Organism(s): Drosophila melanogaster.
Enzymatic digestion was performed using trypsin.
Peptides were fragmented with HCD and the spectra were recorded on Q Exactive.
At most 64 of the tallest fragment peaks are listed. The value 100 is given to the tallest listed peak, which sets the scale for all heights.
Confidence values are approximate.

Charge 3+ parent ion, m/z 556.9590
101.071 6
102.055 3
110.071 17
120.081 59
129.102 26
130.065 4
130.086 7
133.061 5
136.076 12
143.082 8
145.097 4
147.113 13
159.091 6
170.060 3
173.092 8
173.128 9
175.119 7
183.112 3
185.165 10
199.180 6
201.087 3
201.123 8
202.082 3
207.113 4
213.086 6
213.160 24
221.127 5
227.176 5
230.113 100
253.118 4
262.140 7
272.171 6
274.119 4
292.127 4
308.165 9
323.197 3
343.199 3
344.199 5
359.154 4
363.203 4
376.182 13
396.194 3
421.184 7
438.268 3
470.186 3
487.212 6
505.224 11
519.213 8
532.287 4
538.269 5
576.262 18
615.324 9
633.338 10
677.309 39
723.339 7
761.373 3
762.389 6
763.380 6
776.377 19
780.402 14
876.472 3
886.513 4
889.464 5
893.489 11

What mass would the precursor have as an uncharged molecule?
It comes to 1667.855 Da, via (m/z − 1.00728) × 3.

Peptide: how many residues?
Length: 14 residues.

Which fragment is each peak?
{"Q immonium": 101.07, "E immonium": 102.06, "F immonium": 120.08, "y1-H2O+": 129.10, "y1-NH3+": 130.09, "int TA-CO": 145.10, "y1+": 147.11, "int TA": 173.09, "int VT-CO": 173.13, "int VT-H2O": 183.11, "int IV-CO": 185.17, "int AE": 201.09, "int VT": 201.12, "int IV": 213.16, "int QT": 230.11, "y4++": 253.12, "y2+": 262.14, "b5-H2O++": 308.17, "y3-NH3+": 359.15, "y3+": 376.18, "y4-H2O+": 487.21, "y4+": 505.22, "b4+": 532.29, "y5+": 576.26, "b5-H2O+": 615.32, "b5+": 633.34, "y6+": 677.31, "b6-H2O+": 762.39, "b6-NH3+": 763.38, "y7+": 776.38, "b6+": 780.40, "y8+": 889.46, "b7+": 893.49}

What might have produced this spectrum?
KFQQTFIVTAENDK
Chance of being right: 99%
Not ruled out: none close

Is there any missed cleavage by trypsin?
Uncut after K1; total 1.

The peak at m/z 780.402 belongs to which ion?
The peak at m/z 780.402 belongs to b6+, i.e. the first 6 residues (KFQQTF), charge 1+.

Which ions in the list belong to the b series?
b4, b5, b6 and b7.